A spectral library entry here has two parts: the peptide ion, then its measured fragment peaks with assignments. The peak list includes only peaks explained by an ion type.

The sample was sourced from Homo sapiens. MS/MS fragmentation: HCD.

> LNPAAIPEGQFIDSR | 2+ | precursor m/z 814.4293
#1 141.102 | 49 internal-PA-CO
#2 157.133 | 18 internal-AI-CO
#3 169.097 | 127 internal-PA
#4 175.119 | 39 y1
#5 185.128 | 11 internal-AI
#6 200.139 | 37 a2
#7 211.108 | 28 b2-NH3
#8 212.103 | 24 internal-NP
#9 227.103 | 11 internal-PE
#10 228.134 | 119 b2
#11 240.134 | 499 internal-PAA
#12 262.151 | 286 y2
#13 266.114 | 12 internal-PEG-H2O
#14 283.140 | 34 internal-NPA
#15 284.124 | 11 internal-PEG
#16 325.187 | 22 b3
#17 353.218 | 108 internal-PAAI
#18 354.177 | 65 internal-NPAA
#19 368.229 | 14 a4
#20 377.178 | 19 y3
#21 379.197 | 53 b4-NH3
#22 396.224 | 46 b4
#23 412.183 | 25 internal-PEGQ
#24 439.266 | 19 a5
#25 450.235 | 121 b5-NH3
#26 467.261 | 118 b5
#27 524.756 | 30 y9^2
#28 559.252 | 16 internal-PEGQF
#29 563.319 | 28 b6-NH3
#30 580.346 | 25 b6
#31 637.333 | 10 y5
#32 672.336 | 13 internal-PEGQFI
#33 822.411 | 93 y7
#34 951.451 | 30 y8
#35 1030.495 | 34 y9-H2O
#36 1031.485 | 34 y9-NH3
#37 1048.505 | 999 y9
#38 1161.590 | 102 y10
#39 1232.628 | 97 y11
#40 1303.665 | 28 y12
#41 1400.716 | 40 y13
Est. probability: 98%